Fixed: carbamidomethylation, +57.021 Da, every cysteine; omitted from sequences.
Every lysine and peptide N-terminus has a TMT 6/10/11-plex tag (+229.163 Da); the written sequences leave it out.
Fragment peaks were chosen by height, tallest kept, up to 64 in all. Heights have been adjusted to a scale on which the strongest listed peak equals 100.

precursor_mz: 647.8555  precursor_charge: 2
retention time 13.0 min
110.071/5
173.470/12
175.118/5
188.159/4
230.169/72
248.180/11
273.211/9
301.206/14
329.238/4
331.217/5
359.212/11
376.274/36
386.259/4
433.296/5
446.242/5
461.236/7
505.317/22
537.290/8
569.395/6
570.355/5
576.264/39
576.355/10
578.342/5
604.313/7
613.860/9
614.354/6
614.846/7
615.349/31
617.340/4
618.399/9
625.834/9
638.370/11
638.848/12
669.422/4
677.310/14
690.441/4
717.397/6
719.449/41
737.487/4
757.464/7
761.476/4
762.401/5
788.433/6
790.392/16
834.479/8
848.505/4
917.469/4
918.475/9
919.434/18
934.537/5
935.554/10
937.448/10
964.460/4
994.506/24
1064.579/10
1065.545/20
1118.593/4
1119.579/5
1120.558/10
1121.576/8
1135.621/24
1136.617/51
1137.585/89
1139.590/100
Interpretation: ACDTIEK
Probability: 0.99
Matched intensity: 37% | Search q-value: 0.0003 | Protein: Importin N-terminal domain-containing protein (CTHT_0011710, G0S0Y8) | Residues whose order the peaks leave open: none
Fragment assignments: whole tag (230.17) | y4 (719.45) | b3 (576.26) | y1 (376.27) | y6 (994.51) | y2 (505.32) | b6 (919.43) | b5 (790.39) | b4 (677.31) | b1 (301.21) | parent-H2O++ (638.85) | a1 (273.21) | y3 (618.40) | y5 (834.48) | b2 (461.24) | a5 (762.40)
Probably mixed in: ESSALAEK [z=2] - b2 (446.24) | y3 (576.36) | b4 (604.31) | b5 (717.40) | b6 (788.43) | b7 (917.47) | y7 (934.54)

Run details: Biological source: Thermochaetoides thermophila. Recorded for this sample: strain: CGMCC 3.17990; material: mycelium; medium: CCM medium; time: 3 days growth; temperature: 30, 50 and 55 °C mixed in one TMT set; fraction: 7. Protease: trypsin. The fragmentation method was HCD, and the measurements were made on Q Exactive Plus.